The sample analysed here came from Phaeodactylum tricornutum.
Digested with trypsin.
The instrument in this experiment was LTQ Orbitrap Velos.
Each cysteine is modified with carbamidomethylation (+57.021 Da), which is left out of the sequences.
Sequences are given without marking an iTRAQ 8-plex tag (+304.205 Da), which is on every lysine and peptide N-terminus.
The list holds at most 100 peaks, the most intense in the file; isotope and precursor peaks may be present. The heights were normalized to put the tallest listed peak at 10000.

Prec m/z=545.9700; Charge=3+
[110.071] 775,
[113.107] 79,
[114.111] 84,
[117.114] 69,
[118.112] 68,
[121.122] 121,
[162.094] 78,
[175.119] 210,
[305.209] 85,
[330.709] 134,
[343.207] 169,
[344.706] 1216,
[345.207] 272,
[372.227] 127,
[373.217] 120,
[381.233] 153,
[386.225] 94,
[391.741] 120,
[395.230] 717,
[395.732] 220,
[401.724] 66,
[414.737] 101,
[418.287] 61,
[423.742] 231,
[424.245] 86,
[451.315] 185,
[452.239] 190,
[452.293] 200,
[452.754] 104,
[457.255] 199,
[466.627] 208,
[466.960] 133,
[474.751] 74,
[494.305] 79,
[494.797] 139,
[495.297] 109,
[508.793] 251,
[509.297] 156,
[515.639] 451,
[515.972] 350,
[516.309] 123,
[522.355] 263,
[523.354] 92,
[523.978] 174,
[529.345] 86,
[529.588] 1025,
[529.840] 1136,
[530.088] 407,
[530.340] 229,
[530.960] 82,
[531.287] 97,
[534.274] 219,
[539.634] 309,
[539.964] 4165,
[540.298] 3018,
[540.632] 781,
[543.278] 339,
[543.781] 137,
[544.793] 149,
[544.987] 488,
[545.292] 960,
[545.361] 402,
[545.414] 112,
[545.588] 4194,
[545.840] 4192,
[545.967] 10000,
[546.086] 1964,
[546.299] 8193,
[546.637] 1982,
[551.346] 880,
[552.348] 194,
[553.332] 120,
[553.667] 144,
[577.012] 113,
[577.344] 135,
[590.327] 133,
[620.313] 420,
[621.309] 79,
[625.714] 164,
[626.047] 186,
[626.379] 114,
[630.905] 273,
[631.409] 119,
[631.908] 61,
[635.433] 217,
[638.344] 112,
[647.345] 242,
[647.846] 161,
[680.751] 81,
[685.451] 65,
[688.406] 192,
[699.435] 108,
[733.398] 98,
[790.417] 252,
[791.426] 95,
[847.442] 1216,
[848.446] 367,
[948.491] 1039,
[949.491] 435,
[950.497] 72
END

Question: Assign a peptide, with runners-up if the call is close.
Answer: {"FVHTGGLYNPAR": 0.99}

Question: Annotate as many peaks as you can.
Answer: 545.967 is precursor+++, 546.299 is precursor+++ iso1, 539.964 is precursor-H2O+++, 540.298 is precursor-H2O+++ iso1, 546.637 is precursor+++ iso2, 847.442 is y8, 344.706 is b3++, 948.491 is y9, 551.346 is b2, 540.632 is precursor-H2O+++ iso2, 110.071 is immonium H, 395.230 is b4++, 949.491 is y9 iso1, 620.313 is y5, 848.446 is y8 iso1, 543.278 is y10++, 345.207 is b3++ iso1, 790.417 is y7, 508.793 is b7++, 647.345 is b9++, 423.742 is b5++, 395.732 is b4++ iso1, 534.274 is y10-H2O++, 175.119 is y1, 457.255 is y4, 552.348 is b2 iso1, 688.406 is b3, 343.207 is y3, 647.846 is b9++ iso1, 509.297 is b7++ iso1, 543.781 is y10++ iso1, 590.327 is b8++, 121.122 is tag reporter, 638.344 is b9-H2O++, 414.737 is b5-H2O++, 733.398 is y6, 791.426 is y7 iso1, 386.225 is b4-H2O++, 424.245 is b5++ iso1, 114.111 is tag reporter, 113.107 is tag reporter, 474.751 is y9++, 950.497 is y9 iso2, 117.114 is tag reporter, 118.112 is tag reporter

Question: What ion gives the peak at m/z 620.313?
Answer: Ion y5 is the peak at m/z 620.313: the last 5 residues (YNPAR), charge 1+.

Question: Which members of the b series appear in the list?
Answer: b2, b3, b4, b5, b7, b8 and b9.

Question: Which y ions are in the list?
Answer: y1, y3, y4, y5, y6, y7, y8, y9 and y10.

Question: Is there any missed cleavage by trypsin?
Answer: Count: 0.